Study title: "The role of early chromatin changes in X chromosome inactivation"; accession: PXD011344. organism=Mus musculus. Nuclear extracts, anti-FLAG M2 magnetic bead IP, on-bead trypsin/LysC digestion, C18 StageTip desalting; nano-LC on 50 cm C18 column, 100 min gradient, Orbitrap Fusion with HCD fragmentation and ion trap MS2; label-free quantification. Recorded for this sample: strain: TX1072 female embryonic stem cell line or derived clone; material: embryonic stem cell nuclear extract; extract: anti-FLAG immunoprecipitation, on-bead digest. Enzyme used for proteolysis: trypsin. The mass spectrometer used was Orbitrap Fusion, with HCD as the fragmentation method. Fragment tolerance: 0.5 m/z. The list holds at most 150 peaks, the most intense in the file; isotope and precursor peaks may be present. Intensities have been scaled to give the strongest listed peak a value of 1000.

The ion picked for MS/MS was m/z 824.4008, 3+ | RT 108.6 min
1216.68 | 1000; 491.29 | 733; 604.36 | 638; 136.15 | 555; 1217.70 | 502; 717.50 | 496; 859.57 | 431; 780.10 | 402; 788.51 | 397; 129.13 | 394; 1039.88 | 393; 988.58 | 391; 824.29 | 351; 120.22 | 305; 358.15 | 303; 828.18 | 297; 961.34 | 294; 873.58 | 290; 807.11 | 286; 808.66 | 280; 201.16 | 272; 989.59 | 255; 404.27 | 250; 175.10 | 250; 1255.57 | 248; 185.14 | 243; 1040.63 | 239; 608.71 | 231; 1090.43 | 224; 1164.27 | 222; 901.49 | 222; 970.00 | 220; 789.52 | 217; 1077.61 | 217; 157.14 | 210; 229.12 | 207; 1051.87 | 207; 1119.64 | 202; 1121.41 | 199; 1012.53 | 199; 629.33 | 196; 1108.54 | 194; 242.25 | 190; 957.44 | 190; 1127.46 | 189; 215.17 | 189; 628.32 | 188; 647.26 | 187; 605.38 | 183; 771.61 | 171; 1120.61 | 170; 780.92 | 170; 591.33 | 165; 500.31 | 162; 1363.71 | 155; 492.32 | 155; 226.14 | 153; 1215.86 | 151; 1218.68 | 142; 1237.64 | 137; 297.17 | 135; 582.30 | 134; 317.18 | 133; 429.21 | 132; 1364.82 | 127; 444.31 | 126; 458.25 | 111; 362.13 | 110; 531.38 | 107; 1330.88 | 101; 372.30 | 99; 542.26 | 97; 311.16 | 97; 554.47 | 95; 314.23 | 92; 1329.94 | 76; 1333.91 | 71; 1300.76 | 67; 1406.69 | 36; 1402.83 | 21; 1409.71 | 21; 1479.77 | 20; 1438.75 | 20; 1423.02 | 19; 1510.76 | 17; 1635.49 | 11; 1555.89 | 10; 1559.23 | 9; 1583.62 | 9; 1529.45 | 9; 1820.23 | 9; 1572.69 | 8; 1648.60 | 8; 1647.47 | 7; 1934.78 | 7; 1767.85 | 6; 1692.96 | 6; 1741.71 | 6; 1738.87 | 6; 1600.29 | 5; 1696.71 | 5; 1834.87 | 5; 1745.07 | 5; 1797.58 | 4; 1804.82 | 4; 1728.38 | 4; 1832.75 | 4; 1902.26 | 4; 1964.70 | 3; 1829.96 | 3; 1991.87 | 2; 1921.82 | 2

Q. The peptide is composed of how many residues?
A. Length: 23 residues.

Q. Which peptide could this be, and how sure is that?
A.
1. ESYPTSPQAFFPMEAALLSSAAR, almost certain

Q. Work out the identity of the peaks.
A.
175.10 y1 +R
317.18 y3 +AA
404.27 y4 +S
491.29 y5 +S
604.36 y6 +L
717.50 y7 +L
788.51 y8 +A
859.57 y9 +A
988.58 y10 +E
1119.64 y11 +M
1216.68 y12 +P
608.71 y12²⁺
1363.71 y13 +F
961.34 b9
1108.54 b10 +F
1255.57 b11 +F
628.32 b11²⁺
807.11 b14²⁺ +PME
157.14 y1-H2O
229.12 y2-NH3
362.13 b3-H2O
647.26 b6-H2O
1090.43 b10-H2O
120.22 immonium F
136.15 immonium Y
492.32 y5 isotope
605.38 y6 isotope
789.52 y8 isotope
989.59 y10 isotope
1120.61 y11 isotope
1217.70 y12 isotope
1364.82 y13 isotope

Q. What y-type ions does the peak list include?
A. y1, y3, y4, y5, y6, y7, y8, y9, y10, y11, y12 and y13.

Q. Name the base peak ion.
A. Assignment for m/z 1216.68: y12, i.e. the last 12 residues (PMEAALLSSAAR), charge 1+.

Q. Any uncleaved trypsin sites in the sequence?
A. Zero.